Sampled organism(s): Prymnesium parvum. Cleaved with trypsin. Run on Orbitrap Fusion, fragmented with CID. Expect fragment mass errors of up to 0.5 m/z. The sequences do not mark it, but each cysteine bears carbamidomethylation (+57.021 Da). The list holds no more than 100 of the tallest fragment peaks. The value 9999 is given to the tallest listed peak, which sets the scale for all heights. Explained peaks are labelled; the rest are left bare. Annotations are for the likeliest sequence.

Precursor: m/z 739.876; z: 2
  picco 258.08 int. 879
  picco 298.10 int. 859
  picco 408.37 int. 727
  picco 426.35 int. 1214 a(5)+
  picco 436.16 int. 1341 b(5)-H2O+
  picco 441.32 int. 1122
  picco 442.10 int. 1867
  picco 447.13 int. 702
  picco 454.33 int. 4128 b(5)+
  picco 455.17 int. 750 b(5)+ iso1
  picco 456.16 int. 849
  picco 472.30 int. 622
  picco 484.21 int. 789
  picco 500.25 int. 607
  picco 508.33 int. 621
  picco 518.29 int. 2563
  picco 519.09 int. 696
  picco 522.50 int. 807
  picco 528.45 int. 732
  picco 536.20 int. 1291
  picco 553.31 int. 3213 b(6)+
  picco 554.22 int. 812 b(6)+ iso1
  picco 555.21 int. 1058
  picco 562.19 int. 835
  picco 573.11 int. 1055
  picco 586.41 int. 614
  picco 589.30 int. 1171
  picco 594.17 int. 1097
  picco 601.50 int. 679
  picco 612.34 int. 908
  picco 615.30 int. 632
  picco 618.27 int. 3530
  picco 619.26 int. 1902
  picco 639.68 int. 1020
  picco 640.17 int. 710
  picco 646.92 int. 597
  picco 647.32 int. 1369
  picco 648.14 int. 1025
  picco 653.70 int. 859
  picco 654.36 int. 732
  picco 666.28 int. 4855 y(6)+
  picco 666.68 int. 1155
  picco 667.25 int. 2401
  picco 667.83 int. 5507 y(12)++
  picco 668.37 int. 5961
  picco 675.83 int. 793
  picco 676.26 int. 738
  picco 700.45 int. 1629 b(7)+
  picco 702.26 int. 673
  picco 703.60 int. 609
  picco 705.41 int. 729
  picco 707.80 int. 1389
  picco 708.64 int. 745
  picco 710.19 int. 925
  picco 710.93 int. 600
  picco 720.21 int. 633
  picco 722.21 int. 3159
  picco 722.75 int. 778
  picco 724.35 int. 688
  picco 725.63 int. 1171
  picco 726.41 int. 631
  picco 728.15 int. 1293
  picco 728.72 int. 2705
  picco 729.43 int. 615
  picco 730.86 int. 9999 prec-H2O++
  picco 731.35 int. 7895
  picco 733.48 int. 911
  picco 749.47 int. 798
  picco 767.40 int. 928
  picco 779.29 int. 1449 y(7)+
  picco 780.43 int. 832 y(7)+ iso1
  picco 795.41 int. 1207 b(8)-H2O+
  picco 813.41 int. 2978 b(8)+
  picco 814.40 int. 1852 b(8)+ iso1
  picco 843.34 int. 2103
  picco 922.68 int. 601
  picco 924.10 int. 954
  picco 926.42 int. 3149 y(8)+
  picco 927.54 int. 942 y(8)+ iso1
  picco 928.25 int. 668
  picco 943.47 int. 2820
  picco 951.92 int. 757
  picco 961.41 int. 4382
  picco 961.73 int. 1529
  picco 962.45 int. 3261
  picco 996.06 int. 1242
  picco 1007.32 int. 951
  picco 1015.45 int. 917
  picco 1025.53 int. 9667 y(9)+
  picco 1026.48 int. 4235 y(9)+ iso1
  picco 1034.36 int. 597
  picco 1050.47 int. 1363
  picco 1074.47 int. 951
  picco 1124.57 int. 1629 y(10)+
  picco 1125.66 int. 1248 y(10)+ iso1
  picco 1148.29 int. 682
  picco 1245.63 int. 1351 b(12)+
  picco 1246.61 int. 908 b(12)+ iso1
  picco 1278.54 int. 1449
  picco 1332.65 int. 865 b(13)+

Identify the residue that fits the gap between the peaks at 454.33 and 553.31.
A residue mass of 99.07, that of valine (V), matches the observed gap of 98.98.

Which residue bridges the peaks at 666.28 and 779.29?
The gap is 113.01, which matches leucine or isoleucine (L/I), residue mass 113.08.

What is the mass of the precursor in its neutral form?
1477.737 Da; that is (m/z − 1.00728) times 2.

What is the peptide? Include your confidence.
* GSPLVVM(+15.99)LPYGDSK (0.99)

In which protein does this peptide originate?
Thioredoxin domain-containing protein (AB1Y20_009091, A0AB34K0E3), residues 330 to 343.

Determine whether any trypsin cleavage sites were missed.
It has none.

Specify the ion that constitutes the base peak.
What appears at m/z 730.86 is prec-H2O++, namely the whole peptide after loss of water.

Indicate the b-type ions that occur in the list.
b5, b6, b7, b8, b12 and b13.